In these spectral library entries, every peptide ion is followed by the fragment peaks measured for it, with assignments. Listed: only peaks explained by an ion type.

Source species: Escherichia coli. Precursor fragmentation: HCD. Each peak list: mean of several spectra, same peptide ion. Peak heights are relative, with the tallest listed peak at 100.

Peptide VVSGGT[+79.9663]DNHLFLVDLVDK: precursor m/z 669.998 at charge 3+
171.149 | 100 a_2
199.144 | 37 b_2
201.123 | 5 internal DL-CO
229.118 | 5 internal DL
244.129 | 5 y_2-H2O
262.139 | 30 y_2
286.176 | 12 b_3
361.208 | 9 y_3
474.291 | 12 y_4
589.318 | 11 y_5
688.385 | 6 y_6
801.474 | 7 y_7
948.539 | 15 y_8
1061.623 | 8 y_9
Est. probability: 0.85
Lower-ranked matches: VVS[+79.9663]GGTDNHLFLVDLVDK 0.15

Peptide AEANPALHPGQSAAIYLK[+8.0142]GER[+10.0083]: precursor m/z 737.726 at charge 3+
101.071 | 12 immonium Q
102.055 | 37 immonium E
110.071 | 100 immonium H
136.076 | 30 immonium Y
141.102 | 9 internal PA-CO
155.081 | 28 internal PG
169.097 | 24 internal PA
173.092 | 76 a_2
201.087 | 87 b_2
212.102 | 13 internal NP
223.155 | 12 internal LH-CO
235.118 | 19 internal HP
251.149 | 9 internal LH
272.123 | 16 b_3
282.180 | 14 internal PAL
354.176 | 9 internal ANPA
371.191 | 16 y_3
507.299 | 21 y_4
620.383 | 21 y_5
704.388 | 14 y_13++
763.912 | 15 y_14-H2O++
783.446 | 39 y_6
896.530 | 17 y_7
913.506 | 9 y_17++
967.568 | 17 y_8
1038.604 | 10 y_9
1125.637 | 15 y_10
1310.717 | 14 y_12
1407.769 | 81 y_13
Est. probability: 0.99